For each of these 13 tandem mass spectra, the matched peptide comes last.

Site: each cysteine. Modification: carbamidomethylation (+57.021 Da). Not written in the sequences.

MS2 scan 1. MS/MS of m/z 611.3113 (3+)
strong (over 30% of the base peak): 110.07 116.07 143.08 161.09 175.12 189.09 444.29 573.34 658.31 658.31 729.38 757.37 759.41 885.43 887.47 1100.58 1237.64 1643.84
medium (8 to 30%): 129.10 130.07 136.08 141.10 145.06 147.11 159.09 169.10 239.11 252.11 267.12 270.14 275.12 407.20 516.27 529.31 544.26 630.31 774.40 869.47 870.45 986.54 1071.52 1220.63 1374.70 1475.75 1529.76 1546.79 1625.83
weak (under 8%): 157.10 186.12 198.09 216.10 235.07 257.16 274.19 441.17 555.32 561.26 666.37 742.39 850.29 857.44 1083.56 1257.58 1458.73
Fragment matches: 175.12: y1+ | 274.19: y2+ | 444.29: y4+ | 573.34: y5+ | 759.41: y6+ | 887.47: y7+ | 986.54: y8+ | 1100.58: y9+ | 1237.64: y10+ | 1374.70: y11+ | 1475.75: y12+ | 1546.79: y13+ | 516.27: y13+++ | 1643.84: y14+ | 189.09: b2+ | 257.16: y2-NH3+ | 555.32: y5-H2O+ | 742.39: y6-NH3+ | 869.47: y7-H2O+ | 870.45: y7-NH3+ | 1083.56: y9-NH3+ | 1220.63: y10-NH3+ | 1458.73: y12-NH3+ | 729.38: y12-H2O++ | 1529.76: y13-NH3+ | 1625.83: y14-H2O+ | 161.09: a2+ | 141.10: internal PA-CO | 169.10: internal PA | 239.11: internal TH | 252.11: internal HN | 270.14: internal PAT | 275.12: internal HH | 407.20: internal PATH | 544.26: internal PATHH | 658.31: internal PATHHN | 110.07: H immonium | 159.09: W immonium
Sequences that fit:
#1 TSPATHHNVQWEGLVR: 0.99
Intensity explained: 76%; Order taken from the database: T1-S2, G13-L14

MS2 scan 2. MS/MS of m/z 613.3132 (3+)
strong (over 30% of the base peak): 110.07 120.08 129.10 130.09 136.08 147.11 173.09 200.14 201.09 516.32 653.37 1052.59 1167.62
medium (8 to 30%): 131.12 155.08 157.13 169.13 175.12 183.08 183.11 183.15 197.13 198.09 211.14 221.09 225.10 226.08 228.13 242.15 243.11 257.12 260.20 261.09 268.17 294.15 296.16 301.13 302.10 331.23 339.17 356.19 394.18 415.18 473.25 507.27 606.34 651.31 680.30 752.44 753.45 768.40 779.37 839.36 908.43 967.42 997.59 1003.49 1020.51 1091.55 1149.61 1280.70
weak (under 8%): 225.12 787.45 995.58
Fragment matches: 147.11: y1+ | 680.30: y6+ | 779.37: y7+ | 1020.51: y9+ | 1091.55: y10+ | 221.09: b2+ | 129.10: y1-H2O+ | 130.09: y1-NH3+ | 1003.49: y9-NH3+ | 110.07: H immonium | 136.08: Y immonium
Sequences that fit:
#1 YGLIYHAQLVGQCSTK: 0.90
Intensity explained: 28%; Order taken from the database: Y1-G2, L3-H6, Q8-L9, G11-T15

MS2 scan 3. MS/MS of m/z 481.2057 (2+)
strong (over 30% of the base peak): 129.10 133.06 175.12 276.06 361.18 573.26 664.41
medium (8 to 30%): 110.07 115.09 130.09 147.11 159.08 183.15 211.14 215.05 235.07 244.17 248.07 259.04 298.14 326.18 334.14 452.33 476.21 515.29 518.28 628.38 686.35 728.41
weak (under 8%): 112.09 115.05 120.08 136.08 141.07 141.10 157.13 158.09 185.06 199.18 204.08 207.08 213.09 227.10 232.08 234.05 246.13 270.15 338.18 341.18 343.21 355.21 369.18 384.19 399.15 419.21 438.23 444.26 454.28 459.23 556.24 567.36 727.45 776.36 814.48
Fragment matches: 175.12: y1+ | 361.18: y3+ | 476.21: y4+ | 573.26: y5+ | 686.35: y6+ | 276.06: b2+ | 158.09: y1-NH3+ | 556.24: y5-NH3+ | 248.07: a2+ | 399.15: internal PDAD | 112.09: R-NH3 immonium
Sequences that fit:
#1 DCLPDADR: 0.99
Intensity explained: 37%; Order taken from the database: D1-C2, A6-D7

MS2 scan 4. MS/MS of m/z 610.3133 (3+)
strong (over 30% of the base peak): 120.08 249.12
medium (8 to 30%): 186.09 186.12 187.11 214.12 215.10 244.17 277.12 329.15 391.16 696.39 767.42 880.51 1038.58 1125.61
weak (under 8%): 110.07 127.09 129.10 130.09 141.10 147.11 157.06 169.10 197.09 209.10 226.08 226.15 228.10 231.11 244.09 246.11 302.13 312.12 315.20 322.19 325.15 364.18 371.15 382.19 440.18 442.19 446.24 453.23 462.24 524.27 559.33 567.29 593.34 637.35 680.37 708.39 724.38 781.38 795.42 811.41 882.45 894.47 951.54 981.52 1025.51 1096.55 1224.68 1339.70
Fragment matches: 147.11: y1+ | 244.17: y2+ | 315.20: y3+ | 446.24: y4+ | 559.33: y5+ | 696.39: y6+ | 767.42: y7+ | 880.51: y8+ | 951.54: y9+ | 1038.58: y10+ | 1125.61: y11+ | 1224.68: y12+ | 1339.70: y13+ | 277.12: b2+ | 391.16: b3+ | 129.10: y1-H2O+ | 130.09: y1-NH3+ | 226.15: y2-H2O+ | 249.12: a2+ | 141.10: internal AP-CO | 169.10: internal AP | 186.12: internal NV-CO | 187.11: internal VS | 209.10: internal AH | 214.12: internal NV | 215.10: internal VD | 226.08: internal EN-H2O | 228.10: internal SSA-H2O | 244.09: internal EN | 246.11: internal SSA | 302.13: internal DVS | 322.19: internal IAH | 329.15: internal NVD | 382.19: internal HLM | 453.23: internal AHLM | 110.07: H immonium | 120.08: F immonium
Sequences that fit:
#1 FENVDVSSAIAHLMAPK: 0.99
Intensity explained: 84%; Order taken from the database: F1-E2

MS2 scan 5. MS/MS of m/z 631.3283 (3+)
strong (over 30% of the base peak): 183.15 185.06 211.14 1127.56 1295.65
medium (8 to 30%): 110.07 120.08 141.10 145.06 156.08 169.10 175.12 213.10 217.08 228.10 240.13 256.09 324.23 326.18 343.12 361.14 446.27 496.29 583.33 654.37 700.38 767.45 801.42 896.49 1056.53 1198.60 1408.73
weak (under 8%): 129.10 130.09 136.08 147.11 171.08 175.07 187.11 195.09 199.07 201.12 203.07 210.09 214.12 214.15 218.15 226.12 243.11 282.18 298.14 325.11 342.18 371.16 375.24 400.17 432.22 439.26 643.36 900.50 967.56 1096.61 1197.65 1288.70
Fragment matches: 175.12: y1+ | 446.27: y4+ | 583.33: y5+ | 654.37: y6+ | 767.45: y7+ | 896.49: y8+ | 1056.53: y9+ | 1127.56: y10+ | 1198.60: y11+ | 1295.65: y12+ | 1408.73: y13+ | 203.07: b2+ | 371.16: b4+ | 801.42: y15-NH3++ | 185.06: b2-H2O+ | 256.09: b3-H2O+ | 175.07: a2+ | 141.10: internal AP-CO | 169.10: internal AP | 183.15: internal PL-CO | 201.12: internal TV | 211.14: internal PL | 240.13: internal PAA | 282.18: internal APL | 324.23: internal PLL | 400.17: internal PAAC | 110.07: H immonium
Sequences that fit:
#1 DSAPLLPAACELAHATVR: 0.99
Intensity explained: 68%; Order taken from the database: D1-S2, A3-P4, A15-V17

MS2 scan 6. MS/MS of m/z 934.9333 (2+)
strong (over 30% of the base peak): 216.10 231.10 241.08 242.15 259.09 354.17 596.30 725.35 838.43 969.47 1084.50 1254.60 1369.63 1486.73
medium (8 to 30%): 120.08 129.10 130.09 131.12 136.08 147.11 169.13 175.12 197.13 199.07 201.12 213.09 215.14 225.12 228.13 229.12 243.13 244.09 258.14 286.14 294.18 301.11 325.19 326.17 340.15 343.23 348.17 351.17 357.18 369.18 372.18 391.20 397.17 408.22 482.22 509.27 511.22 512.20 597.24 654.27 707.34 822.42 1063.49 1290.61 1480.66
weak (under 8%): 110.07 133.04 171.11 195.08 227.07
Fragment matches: 147.11: y1+ | 294.18: y2+ | 408.22: y3+ | 509.27: y4+ | 596.30: y5+ | 725.35: y6+ | 838.43: y7+ | 969.47: y8+ | 1084.50: y9+ | 1254.60: y11+ | 1369.63: y12+ | 259.09: b2+ | 372.18: b3+ | 129.10: y1-H2O+ | 130.09: y1-NH3+ | 391.20: y3-NH3+ | 707.34: y6-H2O+ | 1480.66: y13-NH3+ | 241.08: b2-H2O+ | 354.17: b3-H2O+ | 654.27: b6-H2O+ | 231.10: a2+ | 171.11: internal GI | 201.12: internal ID-CO | 215.14: internal EL-CO | 216.10: internal TN | 225.12: internal EL-H2O | 229.12: internal ID | 242.15: internal LQ | 243.13: internal EL | 244.09: internal QD | 286.14: internal DGI | 301.11: internal QDG | 357.18: internal LQD | 120.08: F immonium
Sequences that fit:
#1 EELQDGIDMIESTNFK: 0.99
Intensity explained: 73%; Order taken from the database: G6-I7

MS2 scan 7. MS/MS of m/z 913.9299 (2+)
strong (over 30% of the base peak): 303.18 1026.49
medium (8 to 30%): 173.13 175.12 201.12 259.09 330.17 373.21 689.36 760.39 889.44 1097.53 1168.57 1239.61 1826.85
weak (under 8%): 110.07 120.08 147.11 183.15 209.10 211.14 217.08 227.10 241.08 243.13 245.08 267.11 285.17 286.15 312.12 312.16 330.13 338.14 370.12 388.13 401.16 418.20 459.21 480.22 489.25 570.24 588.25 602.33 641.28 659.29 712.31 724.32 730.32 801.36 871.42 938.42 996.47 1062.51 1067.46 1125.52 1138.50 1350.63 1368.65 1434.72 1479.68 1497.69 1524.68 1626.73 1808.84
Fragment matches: 175.12: y1+ | 303.18: y2+ | 418.20: y3+ | 602.33: y5+ | 689.36: y6+ | 760.39: y7+ | 889.44: y8+ | 1026.49: y9+ | 1097.53: y10+ | 1168.57: y11+ | 1239.61: y12+ | 1368.65: y13+ | 1497.69: y14+ | 1626.73: y15+ | 201.12: b2+ | 330.17: b3+ | 588.25: b5+ | 659.29: b6+ | 730.32: b7+ | 801.36: b8+ | 938.42: b9+ | 1067.46: b10+ | 1138.50: b11+ | 1524.68: b15+ | 285.17: y2-H2O+ | 286.15: y2-NH3+ | 871.42: y8-H2O+ | 1350.63: y13-H2O+ | 1479.68: y14-H2O+ | 312.16: b3-H2O+ | 570.24: b5-H2O+ | 641.28: b6-H2O+ | 712.31: b7-H2O+ | 173.13: a2+ | 1826.85: prec+ | 209.10: internal AH | 241.08: internal EE-H2O | 243.13: internal LE | 259.09: internal EE | 267.11: internal HE | 312.12: internal EEA-H2O | 330.13: internal EEA | 338.14: internal AHE | 370.12: internal EEE-H2O | 388.13: internal EEE | 401.16: internal EEAA | 110.07: H immonium
Sequences that fit:
#1 SLEEEAAAHEASLADQR: 0.99
Intensity explained: 88%; Order taken from the database: S1-L2, L13-A14

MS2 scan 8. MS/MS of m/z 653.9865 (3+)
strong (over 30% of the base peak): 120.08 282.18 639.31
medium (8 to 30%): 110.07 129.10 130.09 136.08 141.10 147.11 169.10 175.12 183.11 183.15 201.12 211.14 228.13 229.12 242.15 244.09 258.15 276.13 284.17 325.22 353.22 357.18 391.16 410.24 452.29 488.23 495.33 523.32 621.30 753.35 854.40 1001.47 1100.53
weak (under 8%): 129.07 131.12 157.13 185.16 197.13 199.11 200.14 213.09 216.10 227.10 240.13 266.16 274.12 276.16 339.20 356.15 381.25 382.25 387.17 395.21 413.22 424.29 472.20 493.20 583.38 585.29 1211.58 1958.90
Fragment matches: 147.11: y1+ | 284.17: y2+ | 413.22: y3+ | 639.31: y5+ | 753.35: y6+ | 854.40: y7+ | 1001.47: y8+ | 1100.53: y9+ | 229.12: b2+ | 585.29: b5+ | 129.10: y1-H2O+ | 130.09: y1-NH3+ | 266.16: y2-H2O+ | 395.21: y3-H2O+ | 621.30: y5-H2O+ | 201.12: a2+ | 199.11: internal PE-CO | 200.14: internal LN-CO | 216.10: internal TN | 227.10: internal PE | 228.13: internal LN | 244.09: internal NE | 276.13: internal FQ | 356.15: internal PEE | 357.18: internal LNE | 391.16: internal NEF | 472.20: internal DLNE | 493.20: internal PEEH | 110.07: H immonium | 120.08: F immonium
Sequences that fit:
#1 LDLNEFQVFTNPEEHK: 0.99
Intensity explained: 55%; Order taken from the database: L1-D2, L3-E5, F6-Q7, P12-E13

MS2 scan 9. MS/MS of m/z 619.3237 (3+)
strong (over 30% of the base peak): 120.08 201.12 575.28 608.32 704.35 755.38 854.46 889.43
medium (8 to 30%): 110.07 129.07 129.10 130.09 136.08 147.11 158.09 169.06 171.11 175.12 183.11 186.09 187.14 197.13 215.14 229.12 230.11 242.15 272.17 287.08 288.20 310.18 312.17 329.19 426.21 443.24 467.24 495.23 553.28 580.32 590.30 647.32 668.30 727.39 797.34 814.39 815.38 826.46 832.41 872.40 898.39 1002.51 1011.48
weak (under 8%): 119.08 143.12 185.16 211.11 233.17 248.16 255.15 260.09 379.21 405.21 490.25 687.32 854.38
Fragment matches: 175.12: y1+ | 272.17: y2+ | 329.19: y3+ | 443.24: y4+ | 590.30: y5+ | 647.32: y6+ | 704.35: y7+ | 832.41: y8+ | 889.43: y9+ | 1002.51: y10+ | 230.11: b2+ | 495.23: b4+ | 608.32: b5+ | 755.38: b6+ | 854.46: b7+ | 158.09: y1-NH3+ | 255.15: y2-NH3+ | 312.17: y3-NH3+ | 426.21: y4-NH3+ | 687.32: y7-NH3+ | 815.38: y8-NH3+ | 872.40: y9-NH3+ | 467.24: a4+ | 580.32: a5+ | 727.39: a6+ | 826.46: a7+ | 143.12: internal LG-CO | 171.11: internal LG | 186.09: internal GQ | 379.21: internal QHI | 110.07: H immonium | 120.08: F immonium
Sequences that fit:
#1 TQQHIFVLGQGGFNGPR: 0.99
Intensity explained: 60%; Order taken from the database: T1-Q2, Q3-H4

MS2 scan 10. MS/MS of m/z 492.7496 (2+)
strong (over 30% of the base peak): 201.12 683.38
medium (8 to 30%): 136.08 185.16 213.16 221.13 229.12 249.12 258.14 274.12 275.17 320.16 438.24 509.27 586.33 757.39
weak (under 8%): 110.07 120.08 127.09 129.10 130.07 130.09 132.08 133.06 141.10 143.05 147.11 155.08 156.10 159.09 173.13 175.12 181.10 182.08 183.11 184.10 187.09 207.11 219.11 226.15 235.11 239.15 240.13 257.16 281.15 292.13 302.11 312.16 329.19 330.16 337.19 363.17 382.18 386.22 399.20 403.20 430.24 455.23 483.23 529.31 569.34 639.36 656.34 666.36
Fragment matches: 175.12: y1+ | 329.19: y3+ | 430.24: y4+ | 529.31: y5+ | 586.33: y6+ | 683.38: y7+ | 302.11: b2+ | 207.11: y4-NH3++ | 666.36: y7-NH3+ | 274.12: a2+ | 159.09: W immonium
Sequences that fit:
#1 DWPGVTPGR: 0.99
Intensity explained: 18%; Order taken from the database: D1-W2, P7-G8

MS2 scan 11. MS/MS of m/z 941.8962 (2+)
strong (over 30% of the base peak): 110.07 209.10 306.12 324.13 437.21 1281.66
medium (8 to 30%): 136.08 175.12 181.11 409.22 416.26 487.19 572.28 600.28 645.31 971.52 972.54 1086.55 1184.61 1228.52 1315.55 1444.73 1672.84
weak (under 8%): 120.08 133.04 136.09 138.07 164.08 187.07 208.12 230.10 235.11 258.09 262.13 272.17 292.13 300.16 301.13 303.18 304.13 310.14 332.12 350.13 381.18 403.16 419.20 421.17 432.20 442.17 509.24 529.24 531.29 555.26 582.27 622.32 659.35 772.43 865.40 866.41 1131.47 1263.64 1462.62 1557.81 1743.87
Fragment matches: 175.12: y1+ | 272.17: y2+ | 432.20: y3+ | 645.31: y5+ | 1131.47: y9+ | 1228.52: y10+ | 1315.55: y11+ | 1462.62: y12+ | 187.07: b2+ | 350.13: b3+ | 421.17: b4+ | 332.12: b3-H2O+ | 403.16: b4-H2O+ | 120.08: F immonium | 133.04: C(cam) immonium | 136.08: Y immonium
Sequences that fit:
#1 EGYAFSPCPNDNVCPR: 0.90
Intensity explained: 13%; Order taken from the database: E1-G2, C8-D11, N12-V13

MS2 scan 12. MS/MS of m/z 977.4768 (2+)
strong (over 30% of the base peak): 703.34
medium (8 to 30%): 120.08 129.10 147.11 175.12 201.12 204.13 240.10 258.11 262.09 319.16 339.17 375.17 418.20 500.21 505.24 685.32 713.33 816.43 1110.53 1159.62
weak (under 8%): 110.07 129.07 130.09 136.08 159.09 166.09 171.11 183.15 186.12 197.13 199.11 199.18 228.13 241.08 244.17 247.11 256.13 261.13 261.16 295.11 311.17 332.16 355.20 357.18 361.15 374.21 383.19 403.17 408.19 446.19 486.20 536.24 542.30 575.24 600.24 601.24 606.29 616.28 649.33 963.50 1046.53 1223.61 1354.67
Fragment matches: 147.11: y1+ | 204.13: y2+ | 319.16: y3+ | 505.24: y4+ | 606.29: y5+ | 703.34: y6+ | 816.43: y7+ | 963.50: y8+ | 1110.53: y9+ | 1223.61: y10+ | 258.11: b2+ | 357.18: b3+ | 129.10: y1-H2O+ | 130.09: y1-NH3+ | 186.12: y2-H2O+ | 685.32: y6-H2O+ | 1046.53: y9-CH4SO+ | 1159.62: y10-CH4SO+ | 240.10: b2-H2O+ | 241.08: b2-NH3+ | 339.17: b3-H2O+ | 486.20: b4-H2O+ | 600.24: b5-H2O+ | 601.24: b5-NH3+ | 713.33: b6-H2O+ | 171.11: internal PT-CO | 199.11: internal PT | 228.13: internal QV | 247.11: internal VM[Oxidation] | 261.13: internal LM[Oxidation] | 262.09: internal M[Oxidation]N | 295.11: internal M[Oxidation]F | 361.15: internal VM[Oxidation]N | 374.21: internal LLM[Oxidation] | 375.17: internal QVM[Oxidation] | 408.19: internal LM[Oxidation]F | 500.21: internal PTWD | 120.08: F immonium | 159.09: W immonium
Sequences that fit:
#1 EQVM[Oxidation]NLLM[Oxidation]FLPTWDGK: 0.99
Intensity explained: 78%; Order taken from the database: E1-Q2, M4-L6

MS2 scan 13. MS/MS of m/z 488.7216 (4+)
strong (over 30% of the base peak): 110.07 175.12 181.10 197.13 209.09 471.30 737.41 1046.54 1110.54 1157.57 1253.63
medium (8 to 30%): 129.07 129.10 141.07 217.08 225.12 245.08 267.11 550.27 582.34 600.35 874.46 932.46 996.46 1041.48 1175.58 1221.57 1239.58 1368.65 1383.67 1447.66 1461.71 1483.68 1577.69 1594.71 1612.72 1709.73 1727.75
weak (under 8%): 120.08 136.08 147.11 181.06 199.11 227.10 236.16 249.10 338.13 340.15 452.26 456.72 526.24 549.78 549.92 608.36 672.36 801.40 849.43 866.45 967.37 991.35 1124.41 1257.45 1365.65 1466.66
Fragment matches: 175.12: y1+ | 471.30: y4+ | 236.16: y4++ | 600.35: y5+ | 737.41: y6+ | 874.46: y7+ | 1253.63: y10+ | 1368.65: y11+ | 1483.68: y12+ | 1612.72: y13+ | 1727.75: y14+ | 225.12: b2+ | 340.15: b3+ | 582.34: y5-H2O+ | 549.78: y9-H2O++ | 550.27: y9-NH3++ | 1466.66: y12-NH3+ | 1594.71: y13-H2O+ | 1709.73: y14-H2O+ | 197.13: a2+ | 199.11: internal EP-CO | 209.09: internal EP-H2O | 217.08: internal DE-CO | 227.10: internal EP | 245.08: internal DE | 249.10: internal HE-H2O | 267.11: internal HE | 110.07: H immonium
Sequences that fit:
#1 [Gln->pyro-Glu]-QLDEDDHQNHHEPAKR: 0.99
Intensity explained: 55%; Order taken from the database: Q1-L2, H7-N9, P13-K15

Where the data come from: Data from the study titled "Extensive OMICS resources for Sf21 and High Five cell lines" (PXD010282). Species in the dataset: Spodoptera frugiperda and Trichoplusia ni. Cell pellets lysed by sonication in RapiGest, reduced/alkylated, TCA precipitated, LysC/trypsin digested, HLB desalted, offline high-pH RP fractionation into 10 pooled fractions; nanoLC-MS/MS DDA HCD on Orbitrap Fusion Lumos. Proteolysis was carried out with trypsin. Charge deconvolution was applied to those fragments whose charge was readable.